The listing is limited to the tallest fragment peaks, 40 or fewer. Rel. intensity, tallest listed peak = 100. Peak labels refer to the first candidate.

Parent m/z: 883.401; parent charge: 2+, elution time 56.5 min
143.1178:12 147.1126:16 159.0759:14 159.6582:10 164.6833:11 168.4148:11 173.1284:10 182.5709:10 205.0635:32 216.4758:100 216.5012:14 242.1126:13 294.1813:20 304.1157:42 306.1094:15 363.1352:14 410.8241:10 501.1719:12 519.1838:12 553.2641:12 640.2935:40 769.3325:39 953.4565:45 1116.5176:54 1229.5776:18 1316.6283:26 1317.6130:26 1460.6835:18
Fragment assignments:
m/z 1116.5176: y10+
m/z 953.4565: y9+
m/z 640.2935: y6+
m/z 769.3325: y7+
m/z 205.0635: internal-M(ox)G
m/z 1316.6283: y12+
m/z 294.1813: y2+
m/z 1460.6835: y14+
m/z 147.1126: y1+
m/z 306.1094: b3+
m/z 363.1352: b4+
m/z 159.0759: b2+
m/z 242.1126: b3-CH4SO+
m/z 553.2641: y5+
m/z 519.1838: b6-H2O+
Rank 1: SAM(ox)GSSLYALESGSDFK, 99%
Formula: C75H116N18O29S
Calculated mass: 1764.7876 Da
Bonds covered: 11 of 16
Organism: Bos taurus
Measured neutral mass: 1764.787 Da

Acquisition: The sample was sourced from Bos taurus. Protease for the digest: trypsin. The peptide ions were fragmented by HCD; the mass spectrometer was Q Exactive HF.